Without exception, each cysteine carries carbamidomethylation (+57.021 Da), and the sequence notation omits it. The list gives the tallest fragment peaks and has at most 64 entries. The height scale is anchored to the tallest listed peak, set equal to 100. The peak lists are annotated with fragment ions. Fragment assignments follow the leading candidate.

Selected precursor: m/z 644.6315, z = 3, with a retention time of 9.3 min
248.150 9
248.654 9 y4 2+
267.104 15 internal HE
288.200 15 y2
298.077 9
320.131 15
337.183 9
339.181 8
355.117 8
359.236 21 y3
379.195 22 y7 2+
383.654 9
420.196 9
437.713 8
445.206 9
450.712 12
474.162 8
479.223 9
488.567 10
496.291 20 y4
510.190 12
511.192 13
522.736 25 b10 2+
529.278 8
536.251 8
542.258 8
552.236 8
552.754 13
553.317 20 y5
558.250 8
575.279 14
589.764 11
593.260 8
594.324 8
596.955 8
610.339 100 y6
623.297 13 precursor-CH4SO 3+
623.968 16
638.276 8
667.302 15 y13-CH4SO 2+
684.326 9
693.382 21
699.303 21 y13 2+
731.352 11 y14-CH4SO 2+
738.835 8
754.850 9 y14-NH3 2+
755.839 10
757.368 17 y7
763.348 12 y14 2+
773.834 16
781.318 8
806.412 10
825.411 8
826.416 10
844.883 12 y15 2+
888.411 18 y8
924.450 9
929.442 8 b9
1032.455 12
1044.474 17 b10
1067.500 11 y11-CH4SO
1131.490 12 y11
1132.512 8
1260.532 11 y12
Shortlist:
1) SGVYKHEAGDMM[Oxidation]GGHAIR [95%]
2) SGVYKHEAGDM[Oxidation]MGGHAIR [5%]
Elemental formula: C80H126N26O26S2 | Cleavages seen: 13 of 17 | Protein match: Cathepsin B (Ctsb, P10605) | Protein positions: 264-281 | Organism: Mus musculus

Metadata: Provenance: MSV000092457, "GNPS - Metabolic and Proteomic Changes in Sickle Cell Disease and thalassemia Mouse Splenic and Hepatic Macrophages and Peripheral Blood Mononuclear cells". The sample was sourced from Mus musculus. Recorded for this sample: material: spleen macrophages; health: beta-thalassemia; genotype: Hbbth3/+ (heterozygous beta1/beta2 globin deletion). The protease here was trypsin. Data acquired on timsTOF Pro 2.